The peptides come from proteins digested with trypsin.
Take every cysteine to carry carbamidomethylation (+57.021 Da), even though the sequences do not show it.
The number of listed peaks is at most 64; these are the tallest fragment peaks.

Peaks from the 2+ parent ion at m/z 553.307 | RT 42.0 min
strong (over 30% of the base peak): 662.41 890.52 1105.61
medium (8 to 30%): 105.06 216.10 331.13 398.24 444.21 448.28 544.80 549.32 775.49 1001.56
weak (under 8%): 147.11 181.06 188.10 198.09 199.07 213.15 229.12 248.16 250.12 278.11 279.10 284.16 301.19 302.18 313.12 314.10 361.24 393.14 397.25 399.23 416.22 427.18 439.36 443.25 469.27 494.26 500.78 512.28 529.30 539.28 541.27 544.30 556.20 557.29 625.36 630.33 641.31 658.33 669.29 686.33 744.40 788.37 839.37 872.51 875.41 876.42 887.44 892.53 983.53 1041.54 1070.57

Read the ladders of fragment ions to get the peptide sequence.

The precursor, m/z 553.307 with charge state 2+, has neutral mass 1104.599 Da.

Take water plus a proton (19.018) as the start and read the y series from the C-terminus:
y1 147.11: +128.09 = K
y2 248.16: +101.05 = T
y3 361.24: +113.08 = L/I
y4 448.28: +87.04 = S
y5 549.32: +101.04 = T
y6 662.41: +113.09 = L/I
y7 775.49: +113.08 = L/I
y8 890.52: +115.03 = D
Going from the last y ion to the whole peptide (MH+): 215.09 = possibly N + T, or Q + S (order not shown)

b series, read from the N-terminus, beginning at a proton (1.007):
b2 216.10: +215.09 = possibly N + T, or Q + S (order not shown)
b3 331.13: +115.03 = D
b4 444.21: +113.08 = L/I
b5 557.29: +113.08 = L/I
b6 658.33: +101.04 = T

Together the steps give <gap 215.09>DLLTSLTK, with each open stretch written as its mass. Read L as L or I.

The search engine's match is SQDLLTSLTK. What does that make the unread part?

SQ weighs 215.091, for the gap of 215.09.
Total: 1104.603 Da calculated, 1104.599 Da from the precursor.

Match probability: 0.99
Identified fragments: y8 890.52, p 1105.61, y6 662.41, y5 549.32, b2 216.10, y7 775.49, b3 331.13, p-NH3++ 544.80, y4 448.28, y9-NH3 1001.56, b4 444.21, b3-NH3 314.10, b5 557.29, y8-H2O 872.51, y2 248.16, p-H2O++ 544.30, a4 416.22, b2-NH3 199.07, y9-H2O++ 500.78, y3 361.24, b4-NH3 427.18, a5 529.30, int(DL) 229.12, b5-H2O 539.28, b6 658.33, int(DLLT) 443.25, a2 188.10, y1 147.11, b3-H2O 313.12, b2-H2O 198.09, b6-NH3 641.31